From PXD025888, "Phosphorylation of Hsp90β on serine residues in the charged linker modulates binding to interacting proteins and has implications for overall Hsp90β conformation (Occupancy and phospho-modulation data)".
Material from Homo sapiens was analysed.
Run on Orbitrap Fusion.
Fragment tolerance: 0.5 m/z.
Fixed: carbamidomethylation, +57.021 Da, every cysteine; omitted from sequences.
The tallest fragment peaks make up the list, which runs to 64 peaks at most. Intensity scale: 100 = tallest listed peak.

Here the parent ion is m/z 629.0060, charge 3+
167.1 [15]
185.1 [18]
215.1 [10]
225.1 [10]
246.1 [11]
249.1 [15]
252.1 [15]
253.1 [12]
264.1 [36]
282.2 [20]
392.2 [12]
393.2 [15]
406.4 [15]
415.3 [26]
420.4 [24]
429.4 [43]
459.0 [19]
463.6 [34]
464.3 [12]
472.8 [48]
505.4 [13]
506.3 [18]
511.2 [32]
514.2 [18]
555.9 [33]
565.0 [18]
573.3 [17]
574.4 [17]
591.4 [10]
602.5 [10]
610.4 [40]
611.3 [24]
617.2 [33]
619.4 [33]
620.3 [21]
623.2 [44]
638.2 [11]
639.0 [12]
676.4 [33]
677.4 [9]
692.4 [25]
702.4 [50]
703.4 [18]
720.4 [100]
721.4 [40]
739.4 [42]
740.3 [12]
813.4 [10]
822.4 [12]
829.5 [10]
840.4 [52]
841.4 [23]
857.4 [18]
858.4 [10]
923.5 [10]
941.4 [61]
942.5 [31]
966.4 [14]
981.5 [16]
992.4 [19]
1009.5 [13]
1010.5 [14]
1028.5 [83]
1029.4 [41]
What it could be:
  R[Label:13C(6)15N(4)]PELLTHSTTEVTQPR[Label:13C(6)15N(4)] 99%
PTMs: a heavy SILAC label on R1 and a heavy SILAC label on R16
Molecular formula: C67[13C]12H133N17[15N]8O27
Mass error: -0.3 ppm
Intensity explained: 66%
Source protein: General transcription factor II-I (GTF2I, P78347)
Position in protein: 540-555
Species: Homo sapiens
Precursor neutral mass: 1883.996 Da
Explained peaks: {"720.4": "b6", "1028.5": "y9", "941.4": "y8", "840.4": "y7", "702.4": "b6-H2O", "472.8": "b8++", "623.2": "p-H2O+++", "429.4": "b7++", "739.4": "y6", "1029.4": "y9 M+1", "721.4": "b6 M+1", "610.4": "y5", "264.1": "b2", "619.4": "b5", "511.2": "y4", "942.5": "y8 M+1", "692.4": "a6", "841.4": "y7 M+1", "282.2": "y2", "185.1": "y1", "506.3": "b4", "857.4": "b7", "393.2": "b3", "167.1": "y1-H2O", "1010.5": "y9-H2O", "392.2": "y3-H2O", "740.3": "y6 M+1", "822.4": "y7-H2O", "638.2": "b11++", "246.1": "b2-H2O", "591.4": "a5", "858.4": "b7 M+1", "923.5": "y8-H2O", "829.5": "a7"}